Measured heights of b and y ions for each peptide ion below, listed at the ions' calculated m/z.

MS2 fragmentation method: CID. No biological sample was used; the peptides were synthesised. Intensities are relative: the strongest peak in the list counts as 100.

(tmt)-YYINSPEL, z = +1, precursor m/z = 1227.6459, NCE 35
358.197: 1 <y3>
393.234: 11 <b1>
556.297: 29 <b2>
669.381: 35 <b3>
783.424: 54 <b4>
835.420: 4 <y7>
870.456: 100 <b5>
967.509: 2 <b6>
1096.551: 33 <b7>

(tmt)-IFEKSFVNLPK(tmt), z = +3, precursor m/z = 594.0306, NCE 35
237.168: 3 <y2(2+)>
293.710: 1 <y3(2+)>
343.254: 1 <b1>
374.234: 1 <b4(2+)>
376.276: 8 <y1>
400.266: 1 <y5(2+)>
473.328: 100 <y2>
490.323: 2 <b2>
491.284: 9 <b6(2+)>
517.316: 2 <y7(2+)>
540.818: 15 <b7(2+)>
581.363: 6 <y8(2+)>
586.413: 5 <y3>
597.840: 3 <b8(2+)>
645.885: 19 <y9(2+)>
654.382: 64 <b9(2+)>
700.456: 22 <y4>
702.908: 3 <b10(2+)>
719.419: 1 <y10(2+)>
747.460: 4 <b4>
799.524: 11 <y5>
834.492: 2 <b5>
946.592: 4 <y6>
981.561: 3 <b6>
1033.624: 1 <y7>
1080.629: 1 <b7>

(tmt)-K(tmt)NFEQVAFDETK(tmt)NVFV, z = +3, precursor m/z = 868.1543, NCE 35
489.295: 37 <b4(2+)>
553.324: 63 <b5(2+)>
602.858: 95 <b6(2+)>
638.377: 74 <b7(2+)>
711.911: 42 <b8(2+)>
769.424: 100 <b9(2+)>
833.946: 47 <b10(2+)>
835.524: 37 <y5>
884.470: 16 <b11(2+)>
936.572: 21 <y6>
977.582: 11 <b4>
1063.099: 16 <b12(2+)>
1065.614: 26 <y7>
1105.641: 11 <b5>
1120.120: 21 <b13(2+)>
1169.654: 32 <b14(2+)>
1180.641: 21 <y8>
1204.709: 11 <b6>
1275.746: 11 <b7>
1327.710: 21 <y9>
1398.747: 16 <y10>

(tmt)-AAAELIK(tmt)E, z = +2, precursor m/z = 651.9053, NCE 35
301.207: 44 <b1>
372.244: 46 <b2>
443.282: 38 <b3>
501.805: 1 <y7(2+)>
505.318: 71 <y2>
572.324: 91 <b4>
578.379: 100 <b7(2+)>
618.402: 49 <y3>
685.408: 68 <b5>
731.486: 63 <y4>
798.492: 56 <b6>
860.529: 37 <y5>
931.566: 44 <y6>
1002.603: 55 <y7>